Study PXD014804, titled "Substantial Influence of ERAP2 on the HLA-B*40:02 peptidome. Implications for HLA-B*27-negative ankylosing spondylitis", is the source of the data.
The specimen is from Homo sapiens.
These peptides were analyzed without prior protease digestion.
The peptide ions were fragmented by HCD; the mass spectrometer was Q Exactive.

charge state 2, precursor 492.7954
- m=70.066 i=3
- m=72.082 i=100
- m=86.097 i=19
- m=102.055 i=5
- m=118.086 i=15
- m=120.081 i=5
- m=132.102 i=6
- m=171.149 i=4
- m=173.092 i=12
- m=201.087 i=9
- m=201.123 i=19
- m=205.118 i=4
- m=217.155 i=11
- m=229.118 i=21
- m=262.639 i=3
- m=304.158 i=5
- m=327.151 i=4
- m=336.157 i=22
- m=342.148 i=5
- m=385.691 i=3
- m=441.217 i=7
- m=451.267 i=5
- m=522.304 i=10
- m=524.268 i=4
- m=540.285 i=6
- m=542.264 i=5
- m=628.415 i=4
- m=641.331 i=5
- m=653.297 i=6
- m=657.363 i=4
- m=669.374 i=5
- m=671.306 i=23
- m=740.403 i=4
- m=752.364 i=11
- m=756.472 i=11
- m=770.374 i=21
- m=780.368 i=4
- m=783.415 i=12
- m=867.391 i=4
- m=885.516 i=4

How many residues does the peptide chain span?
A total of 8 residues.

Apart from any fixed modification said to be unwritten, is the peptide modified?
Modifications to report: none.

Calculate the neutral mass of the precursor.
983.576 Da [(m/z − 1.00728) × 2].

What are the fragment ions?
132.102 (y1 +L), 628.415 (y5), 756.472 (y6 +Q), 885.516 (y7 +E), 229.118 (b2 +VE), 740.403 (b6), 201.123 (a2), 72.082 (Imm-V), 86.097 (Imm-L/I), 102.055 (Imm-E)

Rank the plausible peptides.
- VEQIRNIL - 99%
Further peaks fit a co-eluting peptide: VETPPM[Oxidation]VVV (2+), giving 118.086 (y1), 217.155 (y2), 524.268 (b5), 657.363 (y6), 671.306 (b6), 770.374 (b7)